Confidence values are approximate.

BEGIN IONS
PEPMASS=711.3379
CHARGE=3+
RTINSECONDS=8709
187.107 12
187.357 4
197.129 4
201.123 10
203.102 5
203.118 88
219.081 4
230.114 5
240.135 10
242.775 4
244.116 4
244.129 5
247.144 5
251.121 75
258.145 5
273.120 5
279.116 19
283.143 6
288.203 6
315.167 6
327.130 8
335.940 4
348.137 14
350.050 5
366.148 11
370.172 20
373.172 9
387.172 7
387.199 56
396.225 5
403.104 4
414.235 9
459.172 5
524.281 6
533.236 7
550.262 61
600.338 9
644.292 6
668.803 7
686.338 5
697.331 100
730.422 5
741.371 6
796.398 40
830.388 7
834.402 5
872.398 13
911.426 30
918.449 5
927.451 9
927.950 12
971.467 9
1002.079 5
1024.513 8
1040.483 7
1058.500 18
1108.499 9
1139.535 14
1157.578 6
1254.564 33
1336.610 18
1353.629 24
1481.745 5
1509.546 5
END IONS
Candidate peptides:
1. FMSVGEKVDDLDVFYPDR (0.99)
Modified residues: none
Backbone bonds with an ion: 13 of 17
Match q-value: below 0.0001
Organism: Chlorobaculum tepidum
Precursor neutral mass: 2130.992 Da
Residues whose order the peaks leave open: F1-M2, G5-E6, P16-R18
Identified fragments:
387.199 y3
550.262 y4
697.331 y5
796.398 y6
911.426 y7
1024.513 y8
1139.535 y9
1254.564 y10
1353.629 y11
741.371 y12^2+
834.402 y14^2+
927.451 y16^2+
279.116 b2
366.148 b3
1108.499 b10
1336.610 b12
668.803 b12^2+
273.120 y2-NH3
370.172 y3-NH3
533.236 y4-NH3
918.449 y16-H2O^2+
348.137 b3-H2O
251.121 a2
187.107 SV internal
219.081 MS internal
240.135 EK-H2O internal
244.129 SVG internal
247.144 VF internal
258.145 EK internal
315.167 GEK internal
373.172 SVGE internal
414.235 VGEK internal
459.172 DDLD internal
927.950 y16^2+ 13C

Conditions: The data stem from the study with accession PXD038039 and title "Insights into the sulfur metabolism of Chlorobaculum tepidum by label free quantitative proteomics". Organism: Chlorobaculum tepidum TLS. Proteolysis was carried out with trypsin. Fragmented using HCD.